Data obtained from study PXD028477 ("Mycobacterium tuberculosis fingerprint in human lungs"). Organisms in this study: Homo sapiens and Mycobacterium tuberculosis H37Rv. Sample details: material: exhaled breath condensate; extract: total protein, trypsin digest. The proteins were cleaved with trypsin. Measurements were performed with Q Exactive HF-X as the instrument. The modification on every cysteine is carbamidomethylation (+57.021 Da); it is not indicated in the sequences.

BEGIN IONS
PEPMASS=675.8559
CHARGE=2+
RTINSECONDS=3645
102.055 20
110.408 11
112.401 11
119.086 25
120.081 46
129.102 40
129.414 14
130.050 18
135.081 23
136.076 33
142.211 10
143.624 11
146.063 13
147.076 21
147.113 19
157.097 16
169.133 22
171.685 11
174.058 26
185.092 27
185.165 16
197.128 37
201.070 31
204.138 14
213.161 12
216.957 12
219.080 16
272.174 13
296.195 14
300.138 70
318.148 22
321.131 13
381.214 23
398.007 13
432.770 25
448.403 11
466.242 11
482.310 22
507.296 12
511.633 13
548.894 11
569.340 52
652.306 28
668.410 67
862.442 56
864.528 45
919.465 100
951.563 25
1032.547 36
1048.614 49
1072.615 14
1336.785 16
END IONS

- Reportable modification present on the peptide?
  Yes, the peptide carries acetylation on the N-terminus.

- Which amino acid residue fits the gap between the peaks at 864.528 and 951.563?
  The two peaks differ by 87.035; this matches serine (S), residue mass 87.032.

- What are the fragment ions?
  272.174 y2 +PR, 482.310 y4 +PL, 569.340 y5 +S, 668.410 y6 +V, 864.528 y8 +PV, 432.770 y8^2, 951.563 y9 +S, 1048.614 y10 +P, 174.058 b1 +(+42.01)-M, 146.063 a1, 296.195 int. PVV, 381.214 int. PSPV, 102.055 E immonium

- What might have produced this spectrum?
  {"(+42.01)-MEPSPVVSPLPR": "98%"}

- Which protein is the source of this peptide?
  Probable conserved membrane protein (Rv1624c, O06141, Mycobacterium tuberculosis), residues 7 to 18.

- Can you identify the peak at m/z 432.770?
  The signal at m/z 432.770 is annotated y8^2: the last 8 residues (PVVSPLPR), charge 2+.

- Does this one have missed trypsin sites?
  Missed cleavages: none.

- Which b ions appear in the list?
  b1.